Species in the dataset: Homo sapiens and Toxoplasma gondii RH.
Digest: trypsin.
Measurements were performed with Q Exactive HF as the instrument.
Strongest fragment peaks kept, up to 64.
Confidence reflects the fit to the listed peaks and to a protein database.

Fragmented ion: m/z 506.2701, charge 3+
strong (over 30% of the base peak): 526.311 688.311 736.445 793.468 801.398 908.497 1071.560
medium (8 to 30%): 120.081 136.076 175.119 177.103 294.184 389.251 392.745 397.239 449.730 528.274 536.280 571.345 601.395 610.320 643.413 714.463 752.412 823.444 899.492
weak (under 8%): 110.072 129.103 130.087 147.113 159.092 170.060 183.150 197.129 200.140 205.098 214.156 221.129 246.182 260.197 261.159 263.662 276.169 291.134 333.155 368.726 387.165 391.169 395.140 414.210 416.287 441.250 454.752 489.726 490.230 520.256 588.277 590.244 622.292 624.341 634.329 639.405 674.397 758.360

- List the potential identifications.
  {"GFQIYDGPIHLTR": "firm, 99%"}

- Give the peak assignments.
  175.119 [y1], 276.169 [y2], 389.251 [y3], 526.311 [y4], 263.662 [y4²⁺], 736.445 [y6], 368.726 [y6²⁺], 793.468 [y7], 397.239 [y7²⁺], 908.497 [y8], 454.752 [y8²⁺], 1071.560 [y9], 536.280 [y9²⁺], 205.098 [b2], 333.155 [b3], 177.103 [a2], 110.072 [H immonium], 120.081 [F immonium], 136.076 [Y immonium]

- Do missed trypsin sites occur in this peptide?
  None were missed.